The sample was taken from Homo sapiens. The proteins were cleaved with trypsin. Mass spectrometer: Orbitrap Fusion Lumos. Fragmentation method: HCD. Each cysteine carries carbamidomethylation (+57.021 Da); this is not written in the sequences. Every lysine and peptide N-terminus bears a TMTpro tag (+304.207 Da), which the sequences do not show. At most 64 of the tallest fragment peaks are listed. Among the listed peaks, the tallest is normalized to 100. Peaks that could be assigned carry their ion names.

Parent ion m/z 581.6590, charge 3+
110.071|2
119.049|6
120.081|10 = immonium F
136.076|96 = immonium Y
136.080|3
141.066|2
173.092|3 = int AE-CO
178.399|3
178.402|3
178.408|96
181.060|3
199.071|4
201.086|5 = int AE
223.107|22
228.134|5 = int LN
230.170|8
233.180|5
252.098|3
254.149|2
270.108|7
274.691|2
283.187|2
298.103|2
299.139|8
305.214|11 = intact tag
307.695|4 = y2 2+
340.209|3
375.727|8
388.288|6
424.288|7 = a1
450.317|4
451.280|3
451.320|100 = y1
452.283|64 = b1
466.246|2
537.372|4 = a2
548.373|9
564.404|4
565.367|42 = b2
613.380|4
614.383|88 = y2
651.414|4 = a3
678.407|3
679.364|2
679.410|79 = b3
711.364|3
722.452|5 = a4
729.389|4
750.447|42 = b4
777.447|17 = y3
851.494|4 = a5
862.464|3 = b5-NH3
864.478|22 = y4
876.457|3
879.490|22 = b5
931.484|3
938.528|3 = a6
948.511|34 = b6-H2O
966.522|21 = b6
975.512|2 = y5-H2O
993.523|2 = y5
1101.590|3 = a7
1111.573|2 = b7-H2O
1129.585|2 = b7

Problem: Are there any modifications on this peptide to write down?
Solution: No.

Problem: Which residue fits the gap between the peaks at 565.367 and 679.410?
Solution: The separation is 114.043, consistent with asparagine (N) at residue mass 114.043.

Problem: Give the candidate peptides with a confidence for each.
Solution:
1. FLNAESYYK [0.99]

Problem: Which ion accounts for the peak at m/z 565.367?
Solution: m/z 565.367 is b2: the first 2 residues (FL), charge 1+.

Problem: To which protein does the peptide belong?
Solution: Tetratricopeptide repeat protein 14 (TTC14, Q96N46), residues 398 to 406.

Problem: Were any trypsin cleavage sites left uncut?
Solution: None were missed.